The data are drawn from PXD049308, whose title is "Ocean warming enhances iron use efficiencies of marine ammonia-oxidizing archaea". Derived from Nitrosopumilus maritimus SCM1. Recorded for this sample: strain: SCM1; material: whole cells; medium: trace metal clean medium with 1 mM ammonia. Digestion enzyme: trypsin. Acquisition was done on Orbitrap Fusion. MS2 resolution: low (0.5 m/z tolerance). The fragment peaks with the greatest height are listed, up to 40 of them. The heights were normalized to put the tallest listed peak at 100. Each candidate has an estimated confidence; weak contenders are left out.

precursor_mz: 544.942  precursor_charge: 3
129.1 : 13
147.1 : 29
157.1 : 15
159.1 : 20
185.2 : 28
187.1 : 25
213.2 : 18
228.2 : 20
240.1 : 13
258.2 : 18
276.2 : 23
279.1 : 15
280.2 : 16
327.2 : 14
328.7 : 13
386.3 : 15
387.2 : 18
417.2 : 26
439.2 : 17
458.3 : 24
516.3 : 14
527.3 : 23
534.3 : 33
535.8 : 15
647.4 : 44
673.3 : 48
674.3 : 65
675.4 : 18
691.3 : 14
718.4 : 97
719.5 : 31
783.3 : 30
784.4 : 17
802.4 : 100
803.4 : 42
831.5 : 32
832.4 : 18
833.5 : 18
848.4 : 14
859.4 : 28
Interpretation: ARTESEQIAIEEEK [0.99]
Modified residues: none
Calculated mass: 1631.8002 Da
Source protein: Small ribosomal subunit protein uS3 (rps3, A9A5I9)
Organism: Nitrosopumilus maritimus
Neutral mass: 1631.804 Da
Marked peaks: y1 147.1; y2 276.2; y4 534.3; y5 647.4; y6 718.4; y7 831.5; b2 228.2; b6 674.3; b7 802.4; y1-H2O 129.1; y2-H2O 258.2; y3-H2O 387.2; y9-H2O^2 535.8; b5-H2O 527.3; b4 or b8^2 458.3; b6 M+1 675.4; y6 M+1 719.5; b7 M+1 803.4; y7 M+1 832.4